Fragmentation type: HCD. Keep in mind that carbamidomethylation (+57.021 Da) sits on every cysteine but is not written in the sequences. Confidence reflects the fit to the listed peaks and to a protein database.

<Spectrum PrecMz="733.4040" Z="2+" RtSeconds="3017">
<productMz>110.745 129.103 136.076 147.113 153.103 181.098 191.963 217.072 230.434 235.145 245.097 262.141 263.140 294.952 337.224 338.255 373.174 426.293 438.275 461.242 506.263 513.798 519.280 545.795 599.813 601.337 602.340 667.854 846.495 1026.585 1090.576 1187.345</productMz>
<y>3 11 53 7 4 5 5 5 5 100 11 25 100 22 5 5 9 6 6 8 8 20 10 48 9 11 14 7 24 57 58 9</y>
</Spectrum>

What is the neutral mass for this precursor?
1464.793 Da, found by subtracting 1.00728 from the m/z and multiplying the difference by 2.

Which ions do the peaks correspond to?
ion	m/z
y1-H2O	129.103
imm. Y	136.076
y1	147.113
a2	235.145
internal PM[+15.9949]	245.097
y2	262.141
b2	263.140
y3-H2O	373.174
y9-CH4SO²⁺	513.798
y4	519.280
y9²⁺	545.795
y10²⁺	602.340
y7	846.495
y9-CH4SO	1026.585
y9	1090.576

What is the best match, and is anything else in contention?
YVLPM[+15.9949]LTIKEDK
Match probability: 99%

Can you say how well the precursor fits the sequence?
From the calculated m/z, 733.4022, an error of +2.5 ppm follows.

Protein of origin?
Leucine--tRNA ligase, cytoplasmic (LARS1, Q9P2J5), residues 373 to 384.